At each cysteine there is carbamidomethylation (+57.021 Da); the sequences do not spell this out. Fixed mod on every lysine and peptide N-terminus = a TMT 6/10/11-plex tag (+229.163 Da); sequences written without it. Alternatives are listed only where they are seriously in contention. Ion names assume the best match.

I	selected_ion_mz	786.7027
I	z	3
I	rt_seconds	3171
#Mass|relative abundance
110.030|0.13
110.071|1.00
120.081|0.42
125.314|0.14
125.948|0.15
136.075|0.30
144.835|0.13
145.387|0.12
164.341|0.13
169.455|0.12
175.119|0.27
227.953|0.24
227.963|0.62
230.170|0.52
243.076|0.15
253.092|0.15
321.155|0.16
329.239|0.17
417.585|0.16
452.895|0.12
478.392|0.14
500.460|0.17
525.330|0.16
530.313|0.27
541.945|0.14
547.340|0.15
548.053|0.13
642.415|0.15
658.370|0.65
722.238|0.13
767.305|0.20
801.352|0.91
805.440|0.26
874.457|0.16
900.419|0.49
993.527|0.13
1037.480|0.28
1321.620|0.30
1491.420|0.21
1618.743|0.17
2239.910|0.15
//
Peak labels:
* 175.12 = y1 +R
* 801.35 = y6
* 900.42 = y7 +V
* 1037.48 = y8 +H
* 329.24 = b1 +V
* 530.31 = b3 +SN
* 658.37 = b4 +Q
* 805.44 = b5 +F
* 1321.62 = b10
* 321.16 = y2-17
* 874.46 = b6-18
* 253.09 = DH internal
* 110.07 = imm(H)
* 120.08 = imm(F)
* 136.08 = imm(Y)
* 230.17 = tag ion
Best hit: VSNQFSEANDHVGYENYR
Assignment confidence: good, 90%
Next best: none
Chemical formula: C99[13C]4H149N28[15N]O35
Monoisotopic mass: 2357.0875 Da
Share of listed intensity explained: 60%
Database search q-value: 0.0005
Protein match: THO complex subunit 2 (tho2, E2QCS8)
Protein positions: 1144-1161
Protein's organism: Drosophila melanogaster
Precursor neutral mass: 2357.086 Da
Stretches of unproven order: S2-N3, S6-D10, G13-Y17

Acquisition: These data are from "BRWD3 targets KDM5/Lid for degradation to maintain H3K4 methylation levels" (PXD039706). The sample originates from Drosophila melanogaster. Sample conditions: material: embryos; time: 18-24 h after egg laying; extract: anti-HA immunoprecipitation; mixed conditions: BRWD3-HA IP and Oregon-R control IP, 3 replicates each. Protein cleavage by trypsin. Which instrument and fragmentation? Orbitrap Fusion and HCD.